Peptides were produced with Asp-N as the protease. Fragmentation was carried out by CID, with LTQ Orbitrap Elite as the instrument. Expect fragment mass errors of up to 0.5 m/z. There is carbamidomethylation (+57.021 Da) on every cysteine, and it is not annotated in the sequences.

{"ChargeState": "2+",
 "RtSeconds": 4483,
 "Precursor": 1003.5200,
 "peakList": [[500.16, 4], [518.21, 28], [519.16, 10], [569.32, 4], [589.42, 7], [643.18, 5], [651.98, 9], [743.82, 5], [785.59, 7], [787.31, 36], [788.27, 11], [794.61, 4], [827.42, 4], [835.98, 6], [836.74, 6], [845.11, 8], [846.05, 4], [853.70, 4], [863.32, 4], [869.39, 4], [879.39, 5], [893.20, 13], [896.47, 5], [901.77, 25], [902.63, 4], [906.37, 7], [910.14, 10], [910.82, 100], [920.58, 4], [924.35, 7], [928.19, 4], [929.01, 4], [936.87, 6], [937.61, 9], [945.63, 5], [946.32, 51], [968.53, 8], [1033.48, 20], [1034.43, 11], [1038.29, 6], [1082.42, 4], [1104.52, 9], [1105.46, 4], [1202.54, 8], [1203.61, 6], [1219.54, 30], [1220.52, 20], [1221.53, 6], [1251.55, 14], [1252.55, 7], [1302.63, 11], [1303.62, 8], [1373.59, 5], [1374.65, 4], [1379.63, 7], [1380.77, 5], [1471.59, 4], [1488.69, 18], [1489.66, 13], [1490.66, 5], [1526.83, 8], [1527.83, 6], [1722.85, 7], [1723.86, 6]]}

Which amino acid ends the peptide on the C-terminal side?
Leucine or isoleucine (L/I)

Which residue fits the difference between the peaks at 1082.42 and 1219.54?
A difference of 137.12 is observed; it matches histidine (H), residue mass 137.06.

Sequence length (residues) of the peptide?
The peptide is 19 residues long.

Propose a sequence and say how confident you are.
1) DAPPVFKNVNHPTAPSTTI (confidence 0.99)

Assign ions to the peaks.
{"y5": 518.21, "y8": 787.31, "y9": 924.35, "y11(2+)": 569.32, "y12": 1251.55, "y13": 1379.63, "y14": 1526.83, "y16": 1722.85, "y17(2+)": 910.82, "y18(2+)": 946.32, "b8": 869.39, "b9": 968.53, "b10": 1082.42, "b11": 1219.54, "b14": 1488.69, "y5-H2O": 500.16, "y9-H2O": 906.37, "b11-NH3": 1202.54, "b14-NH3": 1471.59, "y5 13C": 519.16, "y8 13C": 788.27, "b11-NH3 13C": 1203.61, "b11 13C": 1220.52, "y12 13C": 1252.55, "y13 13C": 1380.77, "b14 13C": 1489.66, "y14 13C": 1527.83, "y16 13C": 1723.86}